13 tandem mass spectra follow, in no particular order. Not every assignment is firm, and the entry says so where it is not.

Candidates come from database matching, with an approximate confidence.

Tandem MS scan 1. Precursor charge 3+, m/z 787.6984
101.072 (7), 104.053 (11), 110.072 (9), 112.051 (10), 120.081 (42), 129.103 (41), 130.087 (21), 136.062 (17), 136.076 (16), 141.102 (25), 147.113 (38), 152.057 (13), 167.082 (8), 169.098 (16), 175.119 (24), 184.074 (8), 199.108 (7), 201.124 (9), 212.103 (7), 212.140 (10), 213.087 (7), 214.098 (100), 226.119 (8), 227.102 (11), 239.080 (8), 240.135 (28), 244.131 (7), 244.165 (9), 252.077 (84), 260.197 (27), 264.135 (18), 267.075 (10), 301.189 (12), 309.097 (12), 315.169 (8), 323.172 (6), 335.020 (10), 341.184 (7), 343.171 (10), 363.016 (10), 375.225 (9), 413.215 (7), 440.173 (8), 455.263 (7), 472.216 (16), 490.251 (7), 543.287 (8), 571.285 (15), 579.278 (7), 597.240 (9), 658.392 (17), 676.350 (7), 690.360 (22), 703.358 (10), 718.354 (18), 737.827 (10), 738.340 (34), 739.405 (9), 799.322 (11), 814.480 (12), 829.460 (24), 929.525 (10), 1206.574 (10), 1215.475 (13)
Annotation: 147.11 y1 | 658.39 y6 | 814.48 y8 | 267.08 b2 | 129.10 y1-H2O | 130.09 y1-NH3 | 169.10 b2-H3PO4 | 240.14 b3-H3PO4 | 341.18 b4-H3PO4 | 239.08 a2 | 101.07 Q immonium | 104.05 M immonium | 136.08 Y immonium
Proposed sequence: S[Phospho]VATYDKAPEMSADGVANQVVK at M+1
Reliability: probable
Modified residues: phosphorylation on S1
Taxon: Neurospora crassa

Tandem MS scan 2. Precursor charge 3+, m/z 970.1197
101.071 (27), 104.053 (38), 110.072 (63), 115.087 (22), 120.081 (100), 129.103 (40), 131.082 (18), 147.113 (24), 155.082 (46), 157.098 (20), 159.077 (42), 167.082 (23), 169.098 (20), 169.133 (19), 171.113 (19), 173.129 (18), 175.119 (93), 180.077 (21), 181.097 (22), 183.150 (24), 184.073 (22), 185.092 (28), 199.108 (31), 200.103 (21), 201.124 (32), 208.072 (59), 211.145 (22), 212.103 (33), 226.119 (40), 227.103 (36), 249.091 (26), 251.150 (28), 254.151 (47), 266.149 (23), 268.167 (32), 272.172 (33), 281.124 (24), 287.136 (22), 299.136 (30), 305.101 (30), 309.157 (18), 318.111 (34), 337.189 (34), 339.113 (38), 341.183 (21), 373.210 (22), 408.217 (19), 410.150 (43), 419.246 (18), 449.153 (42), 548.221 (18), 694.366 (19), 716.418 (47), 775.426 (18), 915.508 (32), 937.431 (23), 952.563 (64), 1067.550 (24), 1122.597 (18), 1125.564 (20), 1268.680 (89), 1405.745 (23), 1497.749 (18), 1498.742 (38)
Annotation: 175.12 y1 | 915.51 y9 | 1268.68 y12 | 1405.75 y13 | 1067.55 y20(2+) | 249.09 b2 | 337.19 y6-NH3(2+) | 694.37 y13-H2O(2+) | 185.09 b2-CH4SO | 318.11 b3-H3PO4 | 449.15 b4-H3PO4 | 548.22 b5-H3PO4 | 226.12 internal PAG | 101.07 Q immonium | 104.05 M immonium | 110.07 H immonium | 120.08 F immonium
Proposed sequence: TM[Oxidation]S[Phospho]MVQPSSASWIHPQQPAGFAPSIR at M+1
Reliability: likely

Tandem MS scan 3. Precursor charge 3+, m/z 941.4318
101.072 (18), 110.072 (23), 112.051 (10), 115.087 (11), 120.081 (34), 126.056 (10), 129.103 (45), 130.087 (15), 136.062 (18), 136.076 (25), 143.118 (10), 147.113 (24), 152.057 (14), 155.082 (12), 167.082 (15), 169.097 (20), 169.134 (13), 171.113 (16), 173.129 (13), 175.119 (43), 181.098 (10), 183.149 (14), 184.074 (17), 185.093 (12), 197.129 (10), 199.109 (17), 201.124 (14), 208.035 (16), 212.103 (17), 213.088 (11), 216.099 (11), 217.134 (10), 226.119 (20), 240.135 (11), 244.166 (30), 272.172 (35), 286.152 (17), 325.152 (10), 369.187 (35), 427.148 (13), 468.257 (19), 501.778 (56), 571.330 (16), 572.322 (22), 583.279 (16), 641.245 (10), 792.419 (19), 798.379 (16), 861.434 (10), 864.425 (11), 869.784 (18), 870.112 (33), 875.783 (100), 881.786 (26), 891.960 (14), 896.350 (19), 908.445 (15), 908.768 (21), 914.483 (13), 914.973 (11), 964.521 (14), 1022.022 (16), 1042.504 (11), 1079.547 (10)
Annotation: 175.12 y1 | 272.17 y2 | 501.78 y9(2+) | 286.15 b2 | 896.35 b7 | 792.42 y16-H3PO4(2+) | 914.48 y18-H3PO4(2+) | 1022.02 y20-H3PO4(2+) | 1079.55 y21-H3PO4(2+) | 369.19 b3-H3PO4 | 468.26 b4-H3PO4 | 583.28 b5-H3PO4 | 798.38 b7-H3PO4 | 1042.50 b9-H3PO4 | 908.45 p-H3PO4(3+) | 120.08 F immonium
Proposed sequence: RET[Phospho]VDTNPFPSSAVAS[Phospho]PTTAGRFPR at M+1
Reliability: likely
Not ruled out: RET[Phospho]VDTNPFPS[Phospho]SAVASPTTAGRFPR at M+1, unlikely; RET[Phospho]VDTNPFPSS[Phospho]AVASPTTAGRFPR at M+1, unlikely
Too few site-determining ions to place the modification firmly.
Taxon: Neurospora crassa

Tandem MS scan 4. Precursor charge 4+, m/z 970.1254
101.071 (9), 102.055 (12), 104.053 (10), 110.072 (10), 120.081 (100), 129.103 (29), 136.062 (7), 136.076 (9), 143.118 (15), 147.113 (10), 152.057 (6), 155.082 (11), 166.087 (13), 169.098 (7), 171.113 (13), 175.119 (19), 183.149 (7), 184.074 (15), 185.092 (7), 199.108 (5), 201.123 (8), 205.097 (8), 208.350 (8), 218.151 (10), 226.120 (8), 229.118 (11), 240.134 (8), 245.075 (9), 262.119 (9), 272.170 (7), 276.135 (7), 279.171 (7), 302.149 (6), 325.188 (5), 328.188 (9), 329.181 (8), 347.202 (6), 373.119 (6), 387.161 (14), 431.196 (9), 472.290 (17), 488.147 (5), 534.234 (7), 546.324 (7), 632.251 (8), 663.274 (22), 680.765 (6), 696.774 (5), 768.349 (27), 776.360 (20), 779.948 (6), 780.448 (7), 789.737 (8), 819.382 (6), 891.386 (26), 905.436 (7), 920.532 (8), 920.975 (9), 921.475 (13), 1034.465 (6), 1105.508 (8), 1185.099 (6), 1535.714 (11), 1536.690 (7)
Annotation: 147.11 y1 | 218.15 y2 | 546.32 y5 | 905.44 y8 | 1034.47 y9 | 1105.51 y10 | 768.35 y14(2+) | 387.16 b3 | 534.23 b4 | 663.27 b5 | 776.36 b6 | 891.39 b7 | 129.10 y1-H2O | 201.12 y2-NH3 | 329.18 y3-H2O | 632.25 b11-H3PO4(2+) | 696.77 b12-H3PO4(2+) | 155.08 internal PG | 171.11 internal TP-CO | 199.11 internal TP | 205.10 internal GF | 229.12 internal LD | 276.14 internal FQ | 302.15 internal PGF | 431.20 internal PGFE | 101.07 Q immonium | 102.06 E immonium | 104.05 M immonium | 120.08 F immonium
Proposed sequence: RDDFELDMS[Phospho]GDEFQDDDETPGFEAEDEDAKEAK at M+2
Reliability: likely
Not ruled out: RDDFELDMS[Phospho]GDEFQ[Deamidated]DDDETPGFEAEDEDAKEAK at M+1, unlikely
Deamidation and a 13C precursor both add about 1 Da.
Taxon: Neurospora crassa

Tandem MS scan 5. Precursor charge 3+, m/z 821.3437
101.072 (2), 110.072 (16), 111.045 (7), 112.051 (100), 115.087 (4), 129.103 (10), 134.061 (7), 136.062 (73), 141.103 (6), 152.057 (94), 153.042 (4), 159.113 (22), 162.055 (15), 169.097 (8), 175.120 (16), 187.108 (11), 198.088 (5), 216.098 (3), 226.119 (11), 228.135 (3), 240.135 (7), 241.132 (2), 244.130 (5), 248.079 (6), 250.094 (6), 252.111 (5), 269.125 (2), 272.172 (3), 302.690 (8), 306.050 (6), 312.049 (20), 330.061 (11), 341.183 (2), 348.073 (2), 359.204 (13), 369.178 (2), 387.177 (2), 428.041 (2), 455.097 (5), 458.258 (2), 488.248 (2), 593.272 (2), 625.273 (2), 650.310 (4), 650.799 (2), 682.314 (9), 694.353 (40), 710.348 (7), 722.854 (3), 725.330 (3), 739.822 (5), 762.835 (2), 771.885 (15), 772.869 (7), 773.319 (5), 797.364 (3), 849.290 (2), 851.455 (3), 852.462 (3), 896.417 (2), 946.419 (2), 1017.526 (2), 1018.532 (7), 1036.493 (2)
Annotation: 175.12 y1 | 359.20 y3 | 488.25 y4 | 682.31 y6 | 797.36 y7 | 896.42 y8 | 187.11 b2 | 1036.49 y10-H3PO4 | 169.10 b2-H2O | 240.14 b3-H2O | 694.35 b9-H2O | 159.11 a2 | 198.09 internal AGS-H2O | 216.10 internal AGS | 228.14 internal VAG | 369.18 internal PAAE | 110.07 H immonium
Proposed sequence: SVAGSAPAAEAGNDEAS[Phospho]VDGHEPSR at M+1
Reliability: unlikely
Not ruled out: S[Phospho]VAGSAPAAEAGNDEASVDGHEPSR at M+1, unlikely; SVAGS[Phospho]APAAEAGN[Deamidated]DEASVDGHEPSR, unlikely; SVAGS[Phospho]APAAEAGNDEASVDGHEPSR at M+1, unlikely

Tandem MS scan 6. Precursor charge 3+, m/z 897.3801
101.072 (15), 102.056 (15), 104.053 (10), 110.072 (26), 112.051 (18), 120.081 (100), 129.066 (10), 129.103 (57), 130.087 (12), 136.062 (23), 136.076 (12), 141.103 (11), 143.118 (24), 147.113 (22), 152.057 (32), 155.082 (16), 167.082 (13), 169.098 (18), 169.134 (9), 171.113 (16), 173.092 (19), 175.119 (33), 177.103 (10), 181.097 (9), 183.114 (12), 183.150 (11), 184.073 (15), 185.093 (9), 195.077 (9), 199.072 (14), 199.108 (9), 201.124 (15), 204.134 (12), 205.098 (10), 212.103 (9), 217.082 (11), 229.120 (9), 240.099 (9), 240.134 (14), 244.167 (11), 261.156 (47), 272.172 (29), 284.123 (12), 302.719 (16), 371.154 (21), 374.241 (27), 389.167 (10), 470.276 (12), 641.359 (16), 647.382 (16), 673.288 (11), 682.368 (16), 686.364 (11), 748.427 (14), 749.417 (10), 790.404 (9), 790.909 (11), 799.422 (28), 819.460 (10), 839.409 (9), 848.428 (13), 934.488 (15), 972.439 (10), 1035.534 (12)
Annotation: 147.11 y1 | 204.13 y2 | 261.16 y3 | 374.24 y4 | 748.43 y8 | 819.46 y9 | 934.49 y10 | 1035.53 y11 | 173.09 b2 | 389.17 b4 | 129.10 y1-H2O | 130.09 y1-NH3 | 155.08 b2-H2O | 284.12 b3-H2O | 371.15 b4-H2O | 102.06 E immonium | 120.08 F immonium
Proposed sequence: ATESIAGES[Phospho]VAN[Deamidated]S[Phospho]EFTDATSSVIGGK at M+1
Reliability: possible
Not ruled out: ATESIAGES[Phospho]VANS[Phospho]EFTDATSSVIGGK at M+2, possible
Deamidation and a 13C precursor both add about 1 Da.
Taxon: Neurospora crassa

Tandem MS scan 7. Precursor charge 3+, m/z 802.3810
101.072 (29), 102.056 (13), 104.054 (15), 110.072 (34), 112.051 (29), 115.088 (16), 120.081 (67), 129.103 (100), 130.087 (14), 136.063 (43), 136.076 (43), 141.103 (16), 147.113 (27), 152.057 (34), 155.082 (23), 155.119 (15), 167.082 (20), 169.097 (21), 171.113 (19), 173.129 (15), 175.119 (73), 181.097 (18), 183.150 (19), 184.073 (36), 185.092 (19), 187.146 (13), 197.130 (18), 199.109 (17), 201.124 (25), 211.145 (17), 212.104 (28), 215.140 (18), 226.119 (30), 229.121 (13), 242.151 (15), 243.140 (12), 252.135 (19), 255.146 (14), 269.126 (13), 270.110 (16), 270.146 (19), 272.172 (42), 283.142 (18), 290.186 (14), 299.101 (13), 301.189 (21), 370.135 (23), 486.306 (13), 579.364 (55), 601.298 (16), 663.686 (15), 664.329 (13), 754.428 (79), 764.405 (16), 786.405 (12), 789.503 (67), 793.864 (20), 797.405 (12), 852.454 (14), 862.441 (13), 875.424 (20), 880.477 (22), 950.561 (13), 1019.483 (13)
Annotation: 175.12 y1 | 272.17 y2 | 579.36 y5 | 290.19 y5(2+) | 789.50 y7 | 255.15 y2-NH3 | 370.14 b5-H3PO4 | 101.07 a2 | 102.06 E immonium | 104.05 M immonium
Proposed sequence: AGS[Phospho]GDTLLEDAM[Oxidation]DDKPLPPIPR at M+1
Reliability: possible
Not ruled out: AGSGDT[Phospho]LLEDAM[Oxidation]DDKPLPPIPR at M+1, unlikely
Too few site-determining ions to place the modification firmly.

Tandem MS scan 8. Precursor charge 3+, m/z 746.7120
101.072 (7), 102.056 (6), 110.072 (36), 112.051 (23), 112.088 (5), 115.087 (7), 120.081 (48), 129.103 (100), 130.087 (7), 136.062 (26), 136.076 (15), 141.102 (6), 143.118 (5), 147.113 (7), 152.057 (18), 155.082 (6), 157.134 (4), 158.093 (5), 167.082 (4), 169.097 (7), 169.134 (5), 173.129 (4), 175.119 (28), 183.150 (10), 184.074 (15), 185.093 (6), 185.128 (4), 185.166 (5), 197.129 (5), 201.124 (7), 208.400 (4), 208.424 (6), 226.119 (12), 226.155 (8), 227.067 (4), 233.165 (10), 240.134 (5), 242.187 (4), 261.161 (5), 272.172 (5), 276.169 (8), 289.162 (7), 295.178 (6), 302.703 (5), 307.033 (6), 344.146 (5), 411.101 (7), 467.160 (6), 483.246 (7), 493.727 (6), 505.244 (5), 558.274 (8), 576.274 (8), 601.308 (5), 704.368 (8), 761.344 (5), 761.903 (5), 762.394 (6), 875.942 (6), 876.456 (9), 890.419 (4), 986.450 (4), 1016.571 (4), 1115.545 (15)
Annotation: 175.12 y1 | 289.16 y2 | 576.27 y5 | 704.37 y6 | 1115.55 y11 | 558.27 y11(2+) | 261.16 b2 | 158.09 y1-NH3 | 761.90 y15-H3PO4(2+) | 875.94 y17-H3PO4(2+) | 601.31 b10-H2O(2+) | 233.17 a2 | 226.12 internal PGA | 102.06 E immonium | 112.09 R-NH3 immonium | 120.08 F immonium
Proposed sequence: IFKPMS[Phospho]PKLPGAADKASENR at M+1
Reliability: confident
Modified residues: phosphorylation on S6
Taxon: Neurospora crassa

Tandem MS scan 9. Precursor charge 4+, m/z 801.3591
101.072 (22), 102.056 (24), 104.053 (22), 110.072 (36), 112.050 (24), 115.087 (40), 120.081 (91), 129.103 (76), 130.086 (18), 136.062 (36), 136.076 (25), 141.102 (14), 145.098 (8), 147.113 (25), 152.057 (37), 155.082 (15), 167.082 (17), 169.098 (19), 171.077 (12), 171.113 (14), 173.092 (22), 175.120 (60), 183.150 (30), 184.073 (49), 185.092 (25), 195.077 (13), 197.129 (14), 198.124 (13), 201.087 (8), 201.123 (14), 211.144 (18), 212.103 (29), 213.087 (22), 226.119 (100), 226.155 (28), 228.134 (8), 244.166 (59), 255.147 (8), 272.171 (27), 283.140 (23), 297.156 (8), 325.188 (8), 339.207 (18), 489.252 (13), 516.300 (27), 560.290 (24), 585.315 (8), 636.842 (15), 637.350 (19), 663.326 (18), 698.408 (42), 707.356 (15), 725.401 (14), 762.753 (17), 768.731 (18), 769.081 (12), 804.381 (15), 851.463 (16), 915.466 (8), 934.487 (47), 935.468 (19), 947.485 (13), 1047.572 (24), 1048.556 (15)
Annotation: 147.11 y1 | 244.17 y2 | 489.25 y5 | 560.29 y6 | 707.36 y7 | 934.49 y10 | 1047.57 y11 | 636.84 y13(2+) | 129.10 y1-H2O | 130.09 y1-NH3 | 226.16 y2-H2O | 228.13 internal LGG | 297.16 internal APQ | 339.21 internal PQL | 101.07 Q immonium | 102.06 E immonium | 104.05 M immonium | 120.08 F immonium
Proposed sequence: S[Phospho]DSDVADRNQGGSTGMEAAPQLGGLFAGGMPK at M+1
Reliability: possible
Not ruled out: SDS[Phospho]DVADRNQGGSTGMEAAPQLGGLFAGGMPK at M+1, unlikely; SDSDVADRNQGGS[Phospho]TGMEAAPQLGGLFAGGMPK at M+1, unlikely
Too few site-determining ions to place the modification firmly.
Taxon: Neurospora crassa

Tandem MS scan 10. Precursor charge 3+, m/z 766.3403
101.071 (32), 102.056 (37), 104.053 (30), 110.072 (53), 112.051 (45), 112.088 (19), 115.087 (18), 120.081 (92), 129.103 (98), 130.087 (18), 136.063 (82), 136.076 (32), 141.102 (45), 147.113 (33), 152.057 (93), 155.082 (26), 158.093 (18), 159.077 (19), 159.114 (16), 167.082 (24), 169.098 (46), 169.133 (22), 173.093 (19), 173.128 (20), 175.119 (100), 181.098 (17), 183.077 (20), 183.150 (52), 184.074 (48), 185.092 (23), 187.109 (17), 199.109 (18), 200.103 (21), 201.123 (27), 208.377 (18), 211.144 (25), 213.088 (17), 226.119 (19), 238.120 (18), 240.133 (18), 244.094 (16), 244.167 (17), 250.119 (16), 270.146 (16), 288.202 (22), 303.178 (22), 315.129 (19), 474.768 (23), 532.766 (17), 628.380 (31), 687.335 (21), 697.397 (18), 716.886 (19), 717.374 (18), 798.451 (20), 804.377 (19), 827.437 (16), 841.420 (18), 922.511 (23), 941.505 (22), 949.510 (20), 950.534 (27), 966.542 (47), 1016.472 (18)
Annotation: 175.12 y1 | 288.20 y2 | 628.38 y6 | 532.77 y10(2+) | 200.10 b2 | 315.13 b3 | 158.09 y1-NH3 | 697.40 y7-H3PO4 | 798.45 y8-H3PO4 | 966.54 y10-H3PO4 | 183.08 b2-NH3 | 101.07 Q immonium | 102.06 E immonium | 104.05 M immonium | 112.09 R-NH3 immonium
Proposed sequence: AQDAGDVSDMLEPATS[Phospho]GPSVLR at M+1
Reliability: likely

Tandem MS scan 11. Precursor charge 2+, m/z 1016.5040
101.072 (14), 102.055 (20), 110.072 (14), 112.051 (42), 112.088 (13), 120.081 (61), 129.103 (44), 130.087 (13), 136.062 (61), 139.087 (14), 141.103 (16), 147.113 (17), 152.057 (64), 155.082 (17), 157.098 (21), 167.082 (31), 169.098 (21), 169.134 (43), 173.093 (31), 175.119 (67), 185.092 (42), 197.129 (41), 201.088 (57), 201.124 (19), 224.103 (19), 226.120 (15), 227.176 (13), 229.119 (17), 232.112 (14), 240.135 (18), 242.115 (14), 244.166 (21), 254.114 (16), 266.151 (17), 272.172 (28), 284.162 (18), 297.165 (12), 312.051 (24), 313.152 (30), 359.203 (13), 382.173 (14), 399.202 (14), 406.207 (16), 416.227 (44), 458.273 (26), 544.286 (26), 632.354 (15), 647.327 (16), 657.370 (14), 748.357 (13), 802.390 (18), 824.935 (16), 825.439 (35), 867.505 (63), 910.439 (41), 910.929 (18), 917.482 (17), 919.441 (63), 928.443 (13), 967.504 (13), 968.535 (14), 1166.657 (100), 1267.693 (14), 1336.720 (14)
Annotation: 175.12 y1 | 359.20 y3 | 416.23 y4 | 544.29 y5 | 657.37 y6 | 867.51 y8 | 1166.66 y11 | 1267.69 y12 | 197.13 b2 | 284.16 b3 | 399.20 y4-NH3 | 1336.72 y13-H3PO4 | 824.94 y17-H3PO4(2+) | 266.15 b3-H2O | 169.13 a2 | 224.10 internal PSG-H2O | 242.12 internal PSG | 313.15 internal PSGA | 101.07 Q immonium | 112.09 R-NH3 immonium | 825.44 y17-H3PO4(2+)+i
Proposed sequence: VPSPSGAS[Phospho]TPTTPLLQGPSR at M+2
Reliability: likely
Not ruled out: VPSPSGAST[Phospho]PTTPLLQGPSR at M+2, unlikely; VPSPS[Phospho]GASTPTTPLLQGPSR at M+2, unlikely
Too few site-determining ions to place the modification firmly.
Taxon: Neurospora crassa

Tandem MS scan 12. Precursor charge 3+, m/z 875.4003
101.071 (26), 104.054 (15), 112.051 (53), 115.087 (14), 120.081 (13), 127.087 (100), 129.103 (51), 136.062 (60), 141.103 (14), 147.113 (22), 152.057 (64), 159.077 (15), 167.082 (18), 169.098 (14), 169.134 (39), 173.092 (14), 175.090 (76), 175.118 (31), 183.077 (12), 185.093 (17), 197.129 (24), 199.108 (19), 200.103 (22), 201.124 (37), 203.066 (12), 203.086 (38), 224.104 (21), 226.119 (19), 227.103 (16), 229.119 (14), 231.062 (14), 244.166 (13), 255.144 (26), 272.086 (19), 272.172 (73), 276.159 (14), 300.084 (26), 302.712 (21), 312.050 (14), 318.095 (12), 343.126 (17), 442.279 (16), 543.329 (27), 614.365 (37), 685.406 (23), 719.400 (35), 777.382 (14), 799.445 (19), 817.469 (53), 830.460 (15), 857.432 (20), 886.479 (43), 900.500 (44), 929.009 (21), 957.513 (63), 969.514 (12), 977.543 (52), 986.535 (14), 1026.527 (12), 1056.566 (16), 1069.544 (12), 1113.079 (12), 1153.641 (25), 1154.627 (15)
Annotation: 175.12 y1 | 272.17 y2 | 442.28 y4 | 543.33 y5 | 614.37 y6 | 685.41 y7 | 799.45 y8 | 886.48 y9 | 957.51 y10 | 1056.57 y11 | 1153.64 y12 | 719.40 y14(2+) | 817.47 y16(2+) | 1026.53 y20(2+) | 203.09 b2 | 255.14 y2-NH3 | 900.50 y18-H3PO4(2+) | 929.01 y19-H3PO4(2+) | 977.54 y20-H3PO4(2+) | 175.09 a2 | 159.08 internal AS | 169.13 internal PV-CO | 173.09 internal AT | 197.13 internal PV | 203.07 internal SD | 226.12 internal QP | 101.07 Q immonium | 104.05 M immonium
Proposed sequence: AMSDS[Phospho]PGPS[Phospho]PVRQPVASNAATGIPR at M+1
Reliability: likely
Not ruled out: AMS[Phospho]DSPGPS[Phospho]PVRQPVASNAATGIPR at M+1, unlikely
Too few site-determining ions to place the modification firmly.
Taxon: Neurospora crassa

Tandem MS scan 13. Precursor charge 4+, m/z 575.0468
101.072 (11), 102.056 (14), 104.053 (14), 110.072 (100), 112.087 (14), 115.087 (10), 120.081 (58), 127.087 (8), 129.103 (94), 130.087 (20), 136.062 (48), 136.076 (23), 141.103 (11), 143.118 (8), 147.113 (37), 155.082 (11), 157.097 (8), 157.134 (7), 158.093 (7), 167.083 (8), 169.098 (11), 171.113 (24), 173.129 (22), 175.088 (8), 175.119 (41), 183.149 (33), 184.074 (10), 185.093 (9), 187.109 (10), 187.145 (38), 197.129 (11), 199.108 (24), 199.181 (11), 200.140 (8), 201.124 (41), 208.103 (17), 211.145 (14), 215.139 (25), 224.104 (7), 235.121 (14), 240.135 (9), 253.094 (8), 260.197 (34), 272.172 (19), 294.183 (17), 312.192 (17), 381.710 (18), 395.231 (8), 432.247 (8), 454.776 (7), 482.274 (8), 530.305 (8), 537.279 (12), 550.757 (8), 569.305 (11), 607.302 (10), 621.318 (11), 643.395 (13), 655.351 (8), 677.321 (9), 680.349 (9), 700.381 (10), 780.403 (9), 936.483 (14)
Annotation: 147.11 y1 | 260.20 y2 | 432.25 y4 | 569.31 y5 | 199.11 b2 | 312.19 b3 | 129.10 y1-H2O | 130.09 y1-NH3 | 936.48 y9-H3PO4 | 537.28 y10-H3PO4(2+) | 680.35 y13-H3PO4(2+) | 780.40 y15-H3PO4(2+) | 294.18 b3-H2O | 395.23 b4-H2O | 171.11 a2 | 101.07 Q immonium | 110.07 H immonium
Proposed sequence: TPITLLSLGTQHANIS[Phospho]HGDLK at M+1
Reliability: probable
Modified residues: phosphorylation on S16
Taxon: Neurospora crassa

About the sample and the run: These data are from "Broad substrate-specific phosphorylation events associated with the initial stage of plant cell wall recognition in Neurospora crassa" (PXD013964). The specimen is from Neurospora crassa. The protein sample was treated with trypsin for digestion. MS/MS acquired on Q Exactive.